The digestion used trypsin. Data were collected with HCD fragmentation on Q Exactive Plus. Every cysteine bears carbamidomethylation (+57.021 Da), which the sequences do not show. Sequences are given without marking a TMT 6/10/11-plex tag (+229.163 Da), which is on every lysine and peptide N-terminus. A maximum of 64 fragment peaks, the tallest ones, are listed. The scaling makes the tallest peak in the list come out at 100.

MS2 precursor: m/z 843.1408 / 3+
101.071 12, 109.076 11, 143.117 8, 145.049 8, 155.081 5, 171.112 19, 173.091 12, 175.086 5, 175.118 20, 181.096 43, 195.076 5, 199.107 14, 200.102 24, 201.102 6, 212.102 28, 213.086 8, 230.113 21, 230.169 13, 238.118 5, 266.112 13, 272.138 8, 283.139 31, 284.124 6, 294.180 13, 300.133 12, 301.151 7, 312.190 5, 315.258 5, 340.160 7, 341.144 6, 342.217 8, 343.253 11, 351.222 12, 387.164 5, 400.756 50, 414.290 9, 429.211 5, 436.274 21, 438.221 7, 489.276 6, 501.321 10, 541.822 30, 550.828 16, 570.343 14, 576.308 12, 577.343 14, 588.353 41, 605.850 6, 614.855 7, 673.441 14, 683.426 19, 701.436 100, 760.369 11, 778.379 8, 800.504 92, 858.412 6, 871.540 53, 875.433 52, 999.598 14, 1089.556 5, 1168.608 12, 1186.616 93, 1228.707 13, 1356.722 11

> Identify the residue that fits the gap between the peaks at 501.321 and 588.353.
Here the gap is 87.032, a match for serine (S) with its residue mass of 87.032.

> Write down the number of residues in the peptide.
Residues: 23.

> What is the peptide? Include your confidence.
  IASSIVAQTAGIPTLPW[Oxidation]SGSGLR (prob. 90%)

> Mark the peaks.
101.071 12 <imm(Q)>, 109.076 11 <?>, 143.117 8 <int(VA-CO)>, 145.049 8 <?>, 155.081 5 <int(TA-H2O)>, 171.112 19 <int(VA)>, 173.091 12 <int(TA)>, 175.086 5 <?>, 175.118 20 <y1>, 181.096 43 <int(PT-H2O)>, 195.076 5 <?>, 199.107 14 <int(PT)>, 200.102 24 <int(AQ)>, 201.102 6 <?>, 212.102 28 <int(QT-H2O)>, 213.086 8 <?>, 230.113 21 <int(QT)>, 230.169 13 <intact tag>, 238.118 5 <?>, 266.112 13 <?>, 272.138 8 <int(PW[Oxidation]-CO)>, 283.139 31 <int(AQT-H2O)>, 284.124 6 <?>, 294.180 13 <int(IPT-H2O)>, 300.133 12 <int(PW[Oxidation])>, 301.151 7 <int(AQT)>, 312.190 5 <int(IPT)>, 315.258 5 <a1>, 340.160 7 <?>, 341.144 6 <?>, 342.217 8 <?>, 343.253 11 <b1>, 351.222 12 <?>, 387.164 5 <int(PW[Oxidation]S)>, 400.756 50 <?>, 414.290 9 <b2>, 429.211 5 <y8-H2O 2+>, 436.274 21 <?>, 438.221 7 <y8 2+>, 489.276 6 <y5>, 501.321 10 <b3>, 541.822 30 <?>, 550.828 16 <?>, 570.343 14 <b4-H2O>, 576.308 12 <y6>, 577.343 14 <?>, 588.353 41 <b4>, 605.850 6 <?>, 614.855 7 <?>, 673.441 14 <a5>, 683.426 19 <b5-H2O>, 701.436 100 <b5>, 760.369 11 <y7-H2O>, 778.379 8 <y7>, 800.504 92 <b6>, 858.412 6 <y8-NH3>, 871.540 53 <b7>, 875.433 52 <y8>, 999.598 14 <b8>, 1089.556 5 <y10>, 1168.608 12 <y11-H2O>, 1186.616 93 <y11>, 1228.707 13 <b11>, 1356.722 11 <y13>

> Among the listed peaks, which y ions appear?
y1, y5, y6, y7, y8, y10, y11 and y13.

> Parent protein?
Acetyl-CoA carboxylase 1 (Acaca, Q5SWU9), residues 243 to 265.